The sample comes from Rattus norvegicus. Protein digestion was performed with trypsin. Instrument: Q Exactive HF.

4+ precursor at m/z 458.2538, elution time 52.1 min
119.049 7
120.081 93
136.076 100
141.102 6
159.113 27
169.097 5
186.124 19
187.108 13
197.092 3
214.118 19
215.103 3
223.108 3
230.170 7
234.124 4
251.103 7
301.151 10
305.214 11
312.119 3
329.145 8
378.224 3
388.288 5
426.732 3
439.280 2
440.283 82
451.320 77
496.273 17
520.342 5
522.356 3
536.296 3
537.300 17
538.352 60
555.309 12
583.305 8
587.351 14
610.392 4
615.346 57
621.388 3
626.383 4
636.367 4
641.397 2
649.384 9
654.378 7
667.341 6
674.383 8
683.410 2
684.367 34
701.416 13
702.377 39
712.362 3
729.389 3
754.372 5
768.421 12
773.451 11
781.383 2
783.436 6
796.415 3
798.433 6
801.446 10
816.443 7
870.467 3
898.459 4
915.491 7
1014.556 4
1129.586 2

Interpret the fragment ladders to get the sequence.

The precursor m/z of 458.2538 at charge 4+ translates to a neutral mass of 1828.986 Da.

With water plus a proton (19.018) as the starting point, the y ladder from the C-terminus reads:
y1 451.320: +432.302 = K(+304.21)
y2 538.352: +87.032 = S
y3 701.416: +163.064 = Y
y4 816.443: +115.027 = D
Interval from the last y ion to the full peptide (MH+): 1013.55 = residues left unassigned

b series, N-terminal residue first, counted from a proton (1.007):
b2 615.346: +614.339 = tentatively F + Y, after taking off the terminal +304.21, order unknown
b3 702.377: +87.031 = S
b4 801.446: +99.069 = V
b5 915.491: +114.045 = N
b6 1014.556: +99.065 = V
b7 1129.586: +115.030 = D
(MH+ - H2O) less the final b ion: 682.40 = residues left unassigned

So far the sequence reads (614.339 Da)SVNVDYSK[TMTpro], with masses in place of the unread parts.

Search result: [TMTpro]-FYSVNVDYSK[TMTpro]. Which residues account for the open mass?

614.339: [TMTpro]-FY, 614.339 by calculation
Its calculated mass is 1828.986 Da, and the precursor gives 1828.986.

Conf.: firm
Peak labels: 451.32 y(1)+; 538.35 y(2)+; 701.42 y(3)+; 816.44 y(4)+; 615.35 b(2)+; 702.38 b(3)+; 801.45 b(4)+; 915.49 b(5)+; 1014.56 b(6)+; 1129.59 b(7)+; 520.34 y(2)-H2O+; 683.41 y(3)-H2O+; 798.43 y(4)-H2O+; 684.37 b(3)-H2O+; 783.44 b(4)-H2O+; 898.46 b(5)-NH3+; 587.35 a(2)+; 674.38 a(3)+; 773.45 a(4)+; 159.11 SV-CO internal; 169.10 SV-H2O internal; 186.12 VN-CO internal; 187.11 SV internal; 214.12 VN internal; 215.10 VD internal; 223.11 YS-CO internal; 251.10 YS internal; 301.15 SVN internal; 329.15 NVD internal; 120.08 immonium F; 136.08 immonium Y; 305.21 whole tag